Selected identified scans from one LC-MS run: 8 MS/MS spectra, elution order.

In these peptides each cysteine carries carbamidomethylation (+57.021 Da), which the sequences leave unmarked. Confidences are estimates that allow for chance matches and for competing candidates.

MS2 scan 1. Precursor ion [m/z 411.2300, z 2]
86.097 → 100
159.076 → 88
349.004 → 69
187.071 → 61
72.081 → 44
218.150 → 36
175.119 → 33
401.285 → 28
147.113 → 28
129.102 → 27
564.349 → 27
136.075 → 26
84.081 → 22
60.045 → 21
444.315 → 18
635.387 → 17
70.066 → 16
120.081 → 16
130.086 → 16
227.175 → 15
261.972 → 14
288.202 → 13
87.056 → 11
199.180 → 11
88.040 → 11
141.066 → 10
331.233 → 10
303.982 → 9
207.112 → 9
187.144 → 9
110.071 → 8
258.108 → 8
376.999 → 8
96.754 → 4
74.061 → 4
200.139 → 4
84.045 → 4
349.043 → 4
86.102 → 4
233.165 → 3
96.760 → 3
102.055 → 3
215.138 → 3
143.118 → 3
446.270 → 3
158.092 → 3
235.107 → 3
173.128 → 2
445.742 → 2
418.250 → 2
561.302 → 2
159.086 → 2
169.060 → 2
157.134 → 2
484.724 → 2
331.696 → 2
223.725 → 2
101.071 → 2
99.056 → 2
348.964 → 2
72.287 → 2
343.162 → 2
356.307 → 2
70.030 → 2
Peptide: DAAYLLR, probability 98%
Modified residues: none
Fragment ions:
86.097 → 100 [Imm-L/I]
159.076 → 88 [a(2)]
349.004 → 69 [n/a]
187.071 → 61 [b(2)]
72.081 → 44 [n/a]
218.150 → 36 [n/a]
175.119 → 33 [y(1)]
401.285 → 28 [y(3)]
147.113 → 28 [n/a]
129.102 → 27 [n/a]
564.349 → 27 [y(4)]
136.075 → 26 [Imm-Y]
84.081 → 22 [n/a]
60.045 → 21 [n/a]
444.315 → 18 [n/a]
635.387 → 17 [y(5)]
70.066 → 16 [n/a]
120.081 → 16 [n/a]
130.086 → 16 [n/a]
227.175 → 15 [LL internal]
261.972 → 14 [n/a]
288.202 → 13 [y(2)]
87.056 → 11 [n/a]
199.180 → 11 [LL-CO internal]
88.040 → 11 [a(1)]
141.066 → 10 [n/a]
331.233 → 10 [n/a]
303.982 → 9 [n/a]
207.112 → 9 [AY-CO internal]
187.144 → 9 [n/a]
110.071 → 8 [n/a]
258.108 → 8 [b(3)]
376.999 → 8 [n/a]
96.754 → 4 [n/a]
74.061 → 4 [n/a]
200.139 → 4 [n/a]
84.045 → 4 [n/a]
349.043 → 4 [n/a]
86.102 → 4 [n/a]
233.165 → 3 [n/a]
96.760 → 3 [n/a]
102.055 → 3 [n/a]
215.138 → 3 [n/a]
143.118 → 3 [n/a]
446.270 → 3 [n/a]
158.092 → 3 [y(1)-NH3]
235.107 → 3 [AY internal]
173.128 → 2 [n/a]
445.742 → 2 [n/a]
418.250 → 2 [n/a]
561.302 → 2 [n/a]
159.086 → 2 [n/a]
169.060 → 2 [b(2)-H2O]
157.134 → 2 [n/a]
484.724 → 2 [n/a]
331.696 → 2 [n/a]
223.725 → 2 [n/a]
101.071 → 2 [n/a]
99.056 → 2 [n/a]
348.964 → 2 [n/a]
72.287 → 2 [n/a]
343.162 → 2 [n/a]
356.307 → 2 [n/a]
70.030 → 2 [n/a]

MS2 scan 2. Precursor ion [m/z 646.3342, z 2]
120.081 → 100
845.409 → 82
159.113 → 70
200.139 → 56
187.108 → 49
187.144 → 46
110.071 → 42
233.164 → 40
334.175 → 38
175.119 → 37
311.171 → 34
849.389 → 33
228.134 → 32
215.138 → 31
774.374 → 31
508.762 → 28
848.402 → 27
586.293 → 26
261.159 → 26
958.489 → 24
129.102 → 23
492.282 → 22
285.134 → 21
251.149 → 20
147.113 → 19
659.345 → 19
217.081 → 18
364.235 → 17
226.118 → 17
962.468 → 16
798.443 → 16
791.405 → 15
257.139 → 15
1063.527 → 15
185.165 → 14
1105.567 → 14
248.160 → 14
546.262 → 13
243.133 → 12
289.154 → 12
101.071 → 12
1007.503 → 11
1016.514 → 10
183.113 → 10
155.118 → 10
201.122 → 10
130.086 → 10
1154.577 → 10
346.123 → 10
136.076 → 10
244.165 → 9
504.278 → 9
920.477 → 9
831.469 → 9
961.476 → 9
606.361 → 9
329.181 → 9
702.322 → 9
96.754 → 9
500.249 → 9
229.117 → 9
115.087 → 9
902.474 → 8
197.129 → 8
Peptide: SVFLADINQER, probability 99%
Modified residues: none
Fragment ions:
120.081 → 100 [Imm-F]
845.409 → 82 [y(7)]
159.113 → 70 [a(2)]
200.139 → 56 [n/a]
187.108 → 49 [b(2)]
187.144 → 46 [n/a]
110.071 → 42 [n/a]
233.164 → 40 [n/a]
334.175 → 38 [b(3)]
175.119 → 37 [y(1)]
311.171 → 34 [n/a]
849.389 → 33 [n/a]
228.134 → 32 [n/a]
215.138 → 31 [n/a]
774.374 → 31 [y(6)]
508.762 → 28 [n/a]
848.402 → 27 [n/a]
586.293 → 26 [n/a]
261.159 → 26 [n/a]
958.489 → 24 [y(8)]
129.102 → 23 [n/a]
492.282 → 22 [n/a]
285.134 → 21 [n/a]
251.149 → 20 [n/a]
147.113 → 19 [n/a]
659.345 → 19 [y(5)]
217.081 → 18 [n/a]
364.235 → 17 [n/a]
226.118 → 17 [n/a]
962.468 → 16 [n/a]
798.443 → 16 [n/a]
791.405 → 15 [n/a]
257.139 → 15 [n/a]
1063.527 → 15 [n/a]
185.165 → 14 [n/a]
1105.567 → 14 [y(9)]
248.160 → 14 [n/a]
546.262 → 13 [y(4)]
243.133 → 12 [n/a]
289.154 → 12 [n/a]
101.071 → 12 [Imm-Q]
1007.503 → 11 [n/a]
1016.514 → 10 [n/a]
183.113 → 10 [n/a]
155.118 → 10 [n/a]
201.122 → 10 [n/a]
130.086 → 10 [n/a]
1154.577 → 10 [n/a]
346.123 → 10 [n/a]
136.076 → 10 [n/a]
244.165 → 9 [n/a]
504.278 → 9 [n/a]
920.477 → 9 [n/a]
831.469 → 9 [n/a]
961.476 → 9 [n/a]
606.361 → 9 [n/a]
329.181 → 9 [n/a]
702.322 → 9 [n/a]
96.754 → 9 [n/a]
500.249 → 9 [n/a]
229.117 → 9 [n/a]
115.087 → 9 [n/a]
902.474 → 8 [n/a]
197.129 → 8 [n/a]
Probable second peptide in the scan: LHIIEVGSAPQGNQPFTK [z=3] - y(1) 147.11; y(2) 248.16; b(2) 251.15; b(3) 364.24; y(4) 492.28; b(5) 606.36; y(7) 791.41; y(9) 1016.51

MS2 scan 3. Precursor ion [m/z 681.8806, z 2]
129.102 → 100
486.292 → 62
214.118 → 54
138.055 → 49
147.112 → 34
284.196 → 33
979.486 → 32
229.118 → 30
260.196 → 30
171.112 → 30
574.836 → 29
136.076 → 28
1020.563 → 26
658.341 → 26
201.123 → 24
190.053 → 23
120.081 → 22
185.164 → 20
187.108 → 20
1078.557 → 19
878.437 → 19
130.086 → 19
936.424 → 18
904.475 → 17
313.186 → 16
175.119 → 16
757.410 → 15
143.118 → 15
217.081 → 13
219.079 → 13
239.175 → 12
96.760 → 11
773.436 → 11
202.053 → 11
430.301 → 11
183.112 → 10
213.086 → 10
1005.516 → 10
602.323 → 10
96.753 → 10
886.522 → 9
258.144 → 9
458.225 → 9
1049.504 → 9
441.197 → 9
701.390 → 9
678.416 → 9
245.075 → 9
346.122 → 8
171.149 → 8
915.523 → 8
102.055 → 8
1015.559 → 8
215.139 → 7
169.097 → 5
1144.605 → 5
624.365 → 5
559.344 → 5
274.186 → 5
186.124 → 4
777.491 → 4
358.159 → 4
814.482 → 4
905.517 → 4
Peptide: DVKDQVFTAVLK, probability 90%
Modified residues: none
Fragment ions:
129.102 → 100 [y(1)-H2O]
486.292 → 62 [n/a]
214.118 → 54 [n/a]
138.055 → 49 [n/a]
147.112 → 34 [y(1)]
284.196 → 33 [AVL internal]
979.486 → 32 [n/a]
229.118 → 30 [n/a]
260.196 → 30 [y(2)]
171.112 → 30 [n/a]
574.836 → 29 [y(10)²⁺]
136.076 → 28 [n/a]
1020.563 → 26 [y(9)]
658.341 → 26 [n/a]
201.123 → 24 [n/a]
190.053 → 23 [n/a]
120.081 → 22 [Imm-F]
185.164 → 20 [n/a]
187.108 → 20 [a(2)]
1078.557 → 19 [n/a]
878.437 → 19 [n/a]
130.086 → 19 [y(1)-NH3]
936.424 → 18 [n/a]
904.475 → 17 [n/a]
313.186 → 16 [n/a]
175.119 → 16 [n/a]
757.410 → 15 [n/a]
143.118 → 15 [n/a]
217.081 → 13 [n/a]
219.079 → 13 [n/a]
239.175 → 12 [n/a]
96.760 → 11 [n/a]
773.436 → 11 [n/a]
202.053 → 11 [n/a]
430.301 → 11 [y(4)]
183.112 → 10 [n/a]
213.086 → 10 [n/a]
1005.516 → 10 [n/a]
602.323 → 10 [n/a]
96.753 → 10 [n/a]
886.522 → 9 [n/a]
258.144 → 9 [n/a]
458.225 → 9 [b(4)]
1049.504 → 9 [n/a]
441.197 → 9 [b(4)-NH3]
701.390 → 9 [n/a]
678.416 → 9 [y(6)]
245.075 → 9 [n/a]
346.122 → 8 [n/a]
171.149 → 8 [n/a]
915.523 → 8 [n/a]
102.055 → 8 [n/a]
1015.559 → 8 [n/a]
215.139 → 7 [n/a]
169.097 → 5 [n/a]
1144.605 → 5 [n/a]
624.365 → 5 [y(11)²⁺]
559.344 → 5 [n/a]
274.186 → 5 [n/a]
186.124 → 4 [n/a]
777.491 → 4 [y(7)]
358.159 → 4 [n/a]
814.482 → 4 [n/a]
905.517 → 4 [n/a]
Probable second peptide in the scan: LDETFVGDPLEK [z=2] - b(2) 229.12; b(3) 358.16; y(4) 486.29; y(6) 658.34; y(7) 757.41; y(8) 904.48; y(9) 1005.52

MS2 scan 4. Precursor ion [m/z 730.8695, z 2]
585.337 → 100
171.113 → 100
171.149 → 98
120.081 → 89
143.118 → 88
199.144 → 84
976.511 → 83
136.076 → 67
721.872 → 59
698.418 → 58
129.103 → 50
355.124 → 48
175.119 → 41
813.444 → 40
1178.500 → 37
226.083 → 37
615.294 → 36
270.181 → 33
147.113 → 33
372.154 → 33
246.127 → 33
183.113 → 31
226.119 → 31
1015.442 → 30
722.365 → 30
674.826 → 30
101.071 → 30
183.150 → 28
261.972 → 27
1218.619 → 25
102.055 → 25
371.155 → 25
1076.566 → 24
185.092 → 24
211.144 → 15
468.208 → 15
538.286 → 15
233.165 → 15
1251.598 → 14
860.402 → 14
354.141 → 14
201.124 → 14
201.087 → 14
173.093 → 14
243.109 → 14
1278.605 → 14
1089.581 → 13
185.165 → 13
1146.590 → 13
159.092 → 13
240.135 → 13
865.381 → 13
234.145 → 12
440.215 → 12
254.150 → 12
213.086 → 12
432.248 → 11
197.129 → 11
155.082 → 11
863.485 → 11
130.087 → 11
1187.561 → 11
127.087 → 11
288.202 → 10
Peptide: QNEIYDIPEAIR, probability 99%
Modified residues: none
Fragment ions:
585.337 → 100 [y(5)]
171.113 → 100 [n/a]
171.149 → 98 [n/a]
120.081 → 89 [n/a]
143.118 → 88 [n/a]
199.144 → 84 [n/a]
976.511 → 83 [y(8)]
136.076 → 67 [Imm-Y]
721.872 → 59 [precursor-H2O²⁺]
698.418 → 58 [y(6)]
129.103 → 50 [n/a]
355.124 → 48 [b(3)-NH3]
175.119 → 41 [y(1)]
813.444 → 40 [y(7)]
1178.500 → 37 [n/a]
226.083 → 37 [b(2)-NH3]
615.294 → 36 [n/a]
270.181 → 33 [n/a]
147.113 → 33 [n/a]
372.154 → 33 [b(3)]
246.127 → 33 [n/a]
183.113 → 31 [n/a]
226.119 → 31 [n/a]
1015.442 → 30 [n/a]
722.365 → 30 [precursor-NH3²⁺]
674.826 → 30 [n/a]
101.071 → 30 [a(1)]
183.150 → 28 [n/a]
261.972 → 27 [n/a]
1218.619 → 25 [y(10)]
102.055 → 25 [Imm-E]
371.155 → 25 [n/a]
1076.566 → 24 [n/a]
185.092 → 24 [n/a]
211.144 → 15 [n/a]
468.208 → 15 [b(4)-NH3]
538.286 → 15 [n/a]
233.165 → 15 [n/a]
1251.598 → 14 [n/a]
860.402 → 14 [n/a]
354.141 → 14 [b(3)-H2O]
201.124 → 14 [n/a]
201.087 → 14 [n/a]
173.093 → 14 [n/a]
243.109 → 14 [b(2)]
1278.605 → 14 [n/a]
1089.581 → 13 [y(9)]
185.165 → 13 [n/a]
1146.590 → 13 [n/a]
159.092 → 13 [n/a]
240.135 → 13 [n/a]
865.381 → 13 [n/a]
234.145 → 12 [n/a]
440.215 → 12 [n/a]
254.150 → 12 [n/a]
213.086 → 12 [n/a]
432.248 → 11 [n/a]
197.129 → 11 [n/a]
155.082 → 11 [n/a]
863.485 → 11 [n/a]
130.087 → 11 [n/a]
1187.561 → 11 [n/a]
127.087 → 11 [n/a]
288.202 → 10 [y(2)]

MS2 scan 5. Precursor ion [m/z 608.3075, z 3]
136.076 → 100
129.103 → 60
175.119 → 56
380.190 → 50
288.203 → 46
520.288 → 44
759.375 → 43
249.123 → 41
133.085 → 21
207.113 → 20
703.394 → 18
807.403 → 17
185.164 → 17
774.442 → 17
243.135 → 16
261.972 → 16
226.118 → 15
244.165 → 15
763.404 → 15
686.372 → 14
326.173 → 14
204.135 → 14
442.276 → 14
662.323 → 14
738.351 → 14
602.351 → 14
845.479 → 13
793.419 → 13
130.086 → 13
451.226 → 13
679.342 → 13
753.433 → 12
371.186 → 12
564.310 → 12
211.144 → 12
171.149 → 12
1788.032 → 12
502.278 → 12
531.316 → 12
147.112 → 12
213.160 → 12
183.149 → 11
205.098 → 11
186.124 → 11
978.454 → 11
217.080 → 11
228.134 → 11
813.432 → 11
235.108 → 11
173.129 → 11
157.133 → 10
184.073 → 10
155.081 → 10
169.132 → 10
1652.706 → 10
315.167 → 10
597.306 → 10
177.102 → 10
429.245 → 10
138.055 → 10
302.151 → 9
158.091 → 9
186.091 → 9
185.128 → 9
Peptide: FEDTTEALAAATAVVEGK, probability 90%
Modified residues: none
Fragment ions:
136.076 → 100 [n/a]
129.103 → 60 [y(1)-H2O]
175.119 → 56 [n/a]
380.190 → 50 [n/a]
288.203 → 46 [n/a]
520.288 → 44 [n/a]
759.375 → 43 [n/a]
249.123 → 41 [a(2)]
133.085 → 21 [n/a]
207.113 → 20 [n/a]
703.394 → 18 [y(7)]
807.403 → 17 [n/a]
185.164 → 17 [n/a]
774.442 → 17 [y(8)]
243.135 → 16 [n/a]
261.972 → 16 [n/a]
226.118 → 15 [n/a]
244.165 → 15 [n/a]
763.404 → 15 [n/a]
686.372 → 14 [y(7)-NH3]
326.173 → 14 [n/a]
204.135 → 14 [y(2)]
442.276 → 14 [n/a]
662.323 → 14 [n/a]
738.351 → 14 [n/a]
602.351 → 14 [y(6)]
845.479 → 13 [y(9)]
793.419 → 13 [n/a]
130.086 → 13 [y(1)-NH3]
451.226 → 13 [n/a]
679.342 → 13 [n/a]
753.433 → 12 [n/a]
371.186 → 12 [n/a]
564.310 → 12 [n/a]
211.144 → 12 [n/a]
171.149 → 12 [n/a]
1788.032 → 12 [n/a]
502.278 → 12 [n/a]
531.316 → 12 [y(5)]
147.112 → 12 [y(1)]
213.160 → 12 [n/a]
183.149 → 11 [n/a]
205.098 → 11 [n/a]
186.124 → 11 [y(2)-H2O]
978.454 → 11 [b(9)]
217.080 → 11 [n/a]
228.134 → 11 [n/a]
813.432 → 11 [n/a]
235.108 → 11 [n/a]
173.129 → 11 [n/a]
157.133 → 10 [n/a]
184.073 → 10 [n/a]
155.081 → 10 [n/a]
169.132 → 10 [n/a]
1652.706 → 10 [n/a]
315.167 → 10 [y(3)-H2O]
597.306 → 10 [n/a]
177.102 → 10 [n/a]
429.245 → 10 [n/a]
138.055 → 10 [n/a]
302.151 → 9 [n/a]
158.091 → 9 [n/a]
186.091 → 9 [n/a]
185.128 → 9 [n/a]

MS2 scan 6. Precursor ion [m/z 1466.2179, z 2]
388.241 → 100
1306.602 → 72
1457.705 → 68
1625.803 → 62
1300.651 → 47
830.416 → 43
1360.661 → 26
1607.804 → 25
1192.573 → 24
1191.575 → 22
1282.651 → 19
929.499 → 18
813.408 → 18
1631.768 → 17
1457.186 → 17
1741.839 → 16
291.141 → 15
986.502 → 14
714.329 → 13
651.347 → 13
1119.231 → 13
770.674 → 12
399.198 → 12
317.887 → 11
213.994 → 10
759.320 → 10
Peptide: NPPGFAFVVFDDPLDAQDAVEALDGRR, probability 90%
Modified residues: none
Fragment ions:
388.241 → 100 [y(3)]
1306.602 → 72 [b(12)]
1457.705 → 68 [precursor-NH3²⁺]
1625.803 → 62 [y(15)]
1300.651 → 47 [y(12)]
830.416 → 43 [b(8)]
1360.661 → 26 [y(25)²⁺]
1607.804 → 25 [y(15)-H2O]
1192.573 → 24 [b(11) iso1]
1191.575 → 22 [b(11)]
1282.651 → 19 [y(12)-H2O]
929.499 → 18 [n/a]
813.408 → 18 [y(15)²⁺]
1631.768 → 17 [b(15)]
1457.186 → 17 [precursor-H2O²⁺]
1741.839 → 16 [n/a]
291.141 → 15 [b(3)-H2O]
986.502 → 14 [n/a]
714.329 → 13 [b(7)-NH3]
651.347 → 13 [n/a]
1119.231 → 13 [n/a]
770.674 → 12 [n/a]
399.198 → 12 [PPGF internal]
317.887 → 11 [n/a]
213.994 → 10 [n/a]
759.320 → 10 [n/a]

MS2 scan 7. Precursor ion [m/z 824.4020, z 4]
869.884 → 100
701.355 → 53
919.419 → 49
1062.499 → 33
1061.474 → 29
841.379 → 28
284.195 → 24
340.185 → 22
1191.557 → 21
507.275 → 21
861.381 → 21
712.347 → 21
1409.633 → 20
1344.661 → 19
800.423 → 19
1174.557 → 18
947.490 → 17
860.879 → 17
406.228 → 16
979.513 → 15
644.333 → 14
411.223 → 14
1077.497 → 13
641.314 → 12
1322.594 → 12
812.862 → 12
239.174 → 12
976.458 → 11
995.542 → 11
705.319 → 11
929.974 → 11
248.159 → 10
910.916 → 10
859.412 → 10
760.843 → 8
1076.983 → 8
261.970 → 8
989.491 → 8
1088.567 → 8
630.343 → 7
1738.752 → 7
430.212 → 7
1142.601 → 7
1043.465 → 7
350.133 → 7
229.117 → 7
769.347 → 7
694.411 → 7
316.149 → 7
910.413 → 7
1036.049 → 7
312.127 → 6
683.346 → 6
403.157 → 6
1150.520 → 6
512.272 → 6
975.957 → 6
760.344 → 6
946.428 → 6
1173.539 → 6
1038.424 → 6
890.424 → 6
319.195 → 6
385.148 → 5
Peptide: GLLPIEATEAFSDLVGGSQSMEDFVGHTSATK, probability 99%
Modified residues: none
Fragment ions:
869.884 → 100 [y(17)²⁺]
701.355 → 53 [y(7)]
919.419 → 49 [y(18)²⁺]
1062.499 → 33 [n/a]
1061.474 → 29 [n/a]
841.379 → 28 [y(16)²⁺]
284.195 → 24 [b(3)]
340.185 → 22 [PIE internal]
1191.557 → 21 [y(11)]
507.275 → 21 [y(5)]
861.381 → 21 [y(17)-H2O²⁺ iso1]
712.347 → 21 [n/a]
1409.633 → 20 [y(13)]
1344.661 → 19 [b(13)]
800.423 → 19 [y(8)]
1174.557 → 18 [n/a]
947.490 → 17 [y(9)]
860.879 → 17 [y(17)-H2O²⁺]
406.228 → 16 [y(4)]
979.513 → 15 [n/a]
644.333 → 14 [y(6)]
411.223 → 14 [PIEA internal]
1077.497 → 13 [n/a]
641.314 → 12 [PIEATE internal]
1322.594 → 12 [y(12)]
812.862 → 12 [y(15)²⁺]
239.174 → 12 [n/a]
976.458 → 11 [y(19)²⁺ iso1]
995.542 → 11 [b(10)]
705.319 → 11 [y(13)²⁺]
929.974 → 11 [n/a]
248.159 → 10 [y(2)]
910.916 → 10 [y(18)-H2O²⁺ iso1]
859.412 → 10 [n/a]
760.843 → 8 [y(14)-H2O²⁺ iso1]
1076.983 → 8 [y(21)²⁺]
261.970 → 8 [n/a]
989.491 → 8 [n/a]
1088.567 → 8 [n/a]
630.343 → 7 [n/a]
1738.752 → 7 [y(17)]
430.212 → 7 [n/a]
1142.601 → 7 [b(11)]
1043.465 → 7 [n/a]
350.133 → 7 [FSD internal]
229.117 → 7 [DL internal]
769.347 → 7 [y(14)²⁺]
694.411 → 7 [b(7)]
316.149 → 7 [SDL internal]
910.413 → 7 [y(18)-H2O²⁺]
1036.049 → 7 [n/a]
312.127 → 6 [n/a]
683.346 → 6 [y(7)-H2O]
403.157 → 6 [n/a]
1150.520 → 6 [y(22)²⁺]
512.272 → 6 [PIEAT internal]
975.957 → 6 [y(19)²⁺]
760.344 → 6 [y(14)-H2O²⁺]
946.428 → 6 [n/a]
1173.539 → 6 [y(11)-H2O]
1038.424 → 6 [n/a]
890.424 → 6 [n/a]
319.195 → 6 [y(3)]
385.148 → 5 [n/a]

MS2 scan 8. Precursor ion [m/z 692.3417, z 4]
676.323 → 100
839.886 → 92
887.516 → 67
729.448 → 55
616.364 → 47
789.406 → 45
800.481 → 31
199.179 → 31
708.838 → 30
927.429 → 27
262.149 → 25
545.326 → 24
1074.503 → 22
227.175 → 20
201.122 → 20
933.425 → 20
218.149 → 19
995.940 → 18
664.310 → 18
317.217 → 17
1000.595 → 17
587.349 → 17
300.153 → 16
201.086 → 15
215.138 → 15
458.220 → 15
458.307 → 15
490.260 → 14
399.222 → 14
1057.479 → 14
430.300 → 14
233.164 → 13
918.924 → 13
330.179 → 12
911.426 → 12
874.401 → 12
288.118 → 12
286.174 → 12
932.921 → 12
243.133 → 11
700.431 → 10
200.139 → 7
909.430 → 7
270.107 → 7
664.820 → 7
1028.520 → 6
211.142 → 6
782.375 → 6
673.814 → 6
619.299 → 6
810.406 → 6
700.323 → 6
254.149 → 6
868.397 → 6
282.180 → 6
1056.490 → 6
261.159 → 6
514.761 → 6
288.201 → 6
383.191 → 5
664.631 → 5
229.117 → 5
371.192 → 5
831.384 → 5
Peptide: RVTEEYHLTSEAFDWLIGEVESR, probability 99%
Modified residues: none
Fragment ions:
676.323 → 100 [y(6)]
839.886 → 92 [b(14)²⁺]
887.516 → 67 [n/a]
729.448 → 55 [n/a]
616.364 → 47 [n/a]
789.406 → 45 [y(7)]
800.481 → 31 [n/a]
199.179 → 31 [n/a]
708.838 → 30 [b(12)²⁺]
927.429 → 27 [n/a]
262.149 → 25 [y(2)]
545.326 → 24 [n/a]
1074.503 → 22 [b(18)²⁺]
227.175 → 20 [n/a]
201.122 → 20 [n/a]
933.425 → 20 [b(15)²⁺ iso1]
218.149 → 19 [n/a]
995.940 → 18 [n/a]
664.310 → 18 [b(11)-H2O²⁺]
317.217 → 17 [n/a]
1000.595 → 17 [n/a]
587.349 → 17 [n/a]
300.153 → 16 [IGE internal]
201.086 → 15 [n/a]
215.138 → 15 [n/a]
458.220 → 15 [b(7)²⁺]
458.307 → 15 [n/a]
490.260 → 14 [y(4)]
399.222 → 14 [IGEV internal]
1057.479 → 14 [n/a]
430.300 → 14 [n/a]
233.164 → 13 [n/a]
918.924 → 13 [n/a]
330.179 → 12 [n/a]
911.426 → 12 [n/a]
874.401 → 12 [n/a]
288.118 → 12 [n/a]
286.174 → 12 [n/a]
932.921 → 12 [b(15)²⁺]
243.133 → 11 [n/a]
700.431 → 10 [n/a]
200.139 → 7 [n/a]
909.430 → 7 [n/a]
270.107 → 7 [n/a]
664.820 → 7 [b(11)-NH3²⁺]
1028.520 → 6 [b(8)]
211.142 → 6 [n/a]
782.375 → 6 [b(13)²⁺]
673.814 → 6 [n/a]
619.299 → 6 [y(5)]
810.406 → 6 [n/a]
700.323 → 6 [b(12)-NH3²⁺]
254.149 → 6 [n/a]
868.397 → 6 [n/a]
282.180 → 6 [n/a]
1056.490 → 6 [n/a]
261.159 → 6 [n/a]
514.761 → 6 [b(8)²⁺]
288.201 → 6 [n/a]
383.191 → 5 [n/a]
664.631 → 5 [n/a]
229.117 → 5 [n/a]
371.192 → 5 [n/a]
831.384 → 5 [b(14)-NH3²⁺]
Probable second peptide in the scan: AESLNDSPLFISALADIVAK [z=3] - b(2) 201.09; y(2) 218.15; b(3) 288.12; y(3) 317.22; y(4) 430.30; y(5) 545.33; y(6) 616.36; y(7) 729.45; y(8) 800.48; y(9) 887.52; y(10) 1000.60

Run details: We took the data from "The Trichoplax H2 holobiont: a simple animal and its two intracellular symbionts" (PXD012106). Sample from Trichoplax sp. H2. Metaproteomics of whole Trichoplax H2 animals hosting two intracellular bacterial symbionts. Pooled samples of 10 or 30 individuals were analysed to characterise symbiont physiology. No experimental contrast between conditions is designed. The sample: material: whole animals. The digestion used trypsin. MS/MS on Q Exactive, fragmentation by HCD.